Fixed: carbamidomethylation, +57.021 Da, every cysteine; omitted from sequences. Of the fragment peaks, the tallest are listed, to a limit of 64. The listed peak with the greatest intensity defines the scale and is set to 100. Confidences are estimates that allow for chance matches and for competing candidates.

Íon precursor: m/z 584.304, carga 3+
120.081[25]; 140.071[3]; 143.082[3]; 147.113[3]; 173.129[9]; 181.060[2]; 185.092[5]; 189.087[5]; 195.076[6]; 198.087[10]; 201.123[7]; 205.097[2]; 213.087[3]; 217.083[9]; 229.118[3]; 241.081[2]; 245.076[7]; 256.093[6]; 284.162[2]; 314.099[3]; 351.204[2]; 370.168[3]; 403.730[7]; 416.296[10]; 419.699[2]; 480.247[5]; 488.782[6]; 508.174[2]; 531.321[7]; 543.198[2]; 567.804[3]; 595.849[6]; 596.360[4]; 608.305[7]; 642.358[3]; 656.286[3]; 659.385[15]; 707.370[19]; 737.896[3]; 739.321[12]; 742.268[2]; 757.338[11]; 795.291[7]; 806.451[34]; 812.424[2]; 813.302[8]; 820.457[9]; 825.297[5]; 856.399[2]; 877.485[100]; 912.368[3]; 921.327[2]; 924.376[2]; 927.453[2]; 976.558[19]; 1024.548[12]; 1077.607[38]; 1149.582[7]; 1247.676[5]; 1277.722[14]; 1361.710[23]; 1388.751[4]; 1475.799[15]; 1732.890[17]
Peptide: QTDESITVAFQDLRK, probability 0.99
PTMs: none | Elemental formula: C75H123N21O27 | Matched intensity: 60% | Bonds covered: 10 of 14 | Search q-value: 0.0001 | Residues whose order the peaks leave open: Q1-E4, L13-R14
Fragment ions:
120.081[25] [F immonium]; 140.071[3] [?]; 143.082[3] [?]; 147.113[3] [y1]; 173.129[9] [int SI-CO]; 181.060[2] [?]; 185.092[5] [?]; 189.087[5] [int TD-CO]; 195.076[6] [?]; 198.087[10] [?]; 201.123[7] [int SI]; 205.097[2] [?]; 213.087[3] [b2-NH3]; 217.083[9] [int TD]; 229.118[3] [int DL]; 241.081[2] [?]; 245.076[7] [int DE]; 256.093[6] [?]; 284.162[2] [?]; 314.099[3] [?]; 351.204[2] [?]; 370.168[3] [?]; 403.730[7] [y6^2]; 416.296[10] [y3]; 419.699[2] [?]; 480.247[5] [?]; 488.782[6] [y8^2]; 508.174[2] [?]; 531.321[7] [y4]; 543.198[2] [?]; 567.804[3] [?]; 595.849[6] [y10^2]; 596.360[4] [?]; 608.305[7] [?]; 642.358[3] [y5-NH3]; 656.286[3] [b6-H2O]; 659.385[15] [y5]; 707.370[19] [?]; 737.896[3] [?]; 739.321[12] [?]; 742.268[2] [?]; 757.338[11] [b7-H2O]; 795.291[7] [?]; 806.451[34] [y6]; 812.424[2] [?]; 813.302[8] [?]; 820.457[9] [?]; 825.297[5] [?]; 856.399[2] [b8-H2O]; 877.485[100] [y7]; 912.368[3] [?]; 921.327[2] [?]; 924.376[2] [?]; 927.453[2] [?]; 976.558[19] [y8]; 1024.548[12] [?]; 1077.607[38] [y9]; 1149.582[7] [?]; 1247.676[5] [?]; 1277.722[14] [y11]; 1361.710[23] [?]; 1388.751[4] [y12-H2O]; 1475.799[15] [?]; 1732.890[17] [?]

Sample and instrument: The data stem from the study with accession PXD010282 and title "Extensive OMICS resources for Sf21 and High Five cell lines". Species in the dataset: Spodoptera frugiperda and Trichoplusia ni. Experimental condition: strain: High Five; material: cells; extract: tryptic peptides, high pH reversed-phase prefractionated; method: MaxQuant Andromeda peak list, HCD FTMS. Protease used: trypsin. Processing: isotope clusters collapsed and converted to charge 1; other peaks left as measured.